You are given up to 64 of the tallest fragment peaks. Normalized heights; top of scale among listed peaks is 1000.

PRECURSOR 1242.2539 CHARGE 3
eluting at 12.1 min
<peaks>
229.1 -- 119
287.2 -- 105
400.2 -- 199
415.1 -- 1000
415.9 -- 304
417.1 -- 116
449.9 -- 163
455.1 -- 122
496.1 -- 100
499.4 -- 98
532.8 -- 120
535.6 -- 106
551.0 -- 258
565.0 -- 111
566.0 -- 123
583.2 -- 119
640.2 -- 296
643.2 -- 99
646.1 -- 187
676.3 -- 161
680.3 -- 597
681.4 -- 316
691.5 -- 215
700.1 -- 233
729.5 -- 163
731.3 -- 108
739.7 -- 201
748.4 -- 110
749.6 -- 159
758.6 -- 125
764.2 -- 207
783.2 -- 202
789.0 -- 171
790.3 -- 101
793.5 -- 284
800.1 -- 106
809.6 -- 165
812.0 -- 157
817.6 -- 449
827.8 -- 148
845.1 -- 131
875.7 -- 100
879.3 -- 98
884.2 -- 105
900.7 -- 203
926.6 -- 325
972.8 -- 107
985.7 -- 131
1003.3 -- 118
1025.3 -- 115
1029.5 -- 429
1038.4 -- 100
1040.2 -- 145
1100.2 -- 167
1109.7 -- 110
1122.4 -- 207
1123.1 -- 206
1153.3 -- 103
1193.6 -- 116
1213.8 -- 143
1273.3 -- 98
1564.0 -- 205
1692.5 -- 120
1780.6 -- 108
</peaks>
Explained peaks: {"229.1": "b2+", "400.2": "b4+", "415.1": "y4+", "583.2": "y6+", "646.1": "y12++", "680.3": "y7+", "681.4": "y7+ isotope", "809.6": "y8+ or y15++", "1029.5": "y19++", "1122.4": "b12-H2O+ or y33-H2O+++", "1193.6": "y11+"}
Candidates: {"NNNGPSNTNGAVANNNNKPQSAQQPQQQQ[+0.9840]PPAPGNK": 0.30, "NNNGPSNTNGAVANNNNKPQSAQQPQ[+0.9840]QQQPPAPGNK": 0.10, "NNNGPSNTNGAVANNNNKPQSAQQPQQ[+0.9840]QQPPAPGNK": 0.10, "NNNGPSNTNGAVANNNNKPQSAQQPQQQ[+0.9840]QPPAPGNK": 0.10}
The fragments leave the site open.
Precursor neutral mass: 3723.740 Da

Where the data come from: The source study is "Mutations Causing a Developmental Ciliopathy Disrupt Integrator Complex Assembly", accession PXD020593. Species listed for the study: Drosophila melanogaster and Homo sapiens. Conditions of this sample: strain: S2. The protease here was trypsin. Measured on Orbitrap Fusion. MS2 resolution: low (0.5 m/z tolerance).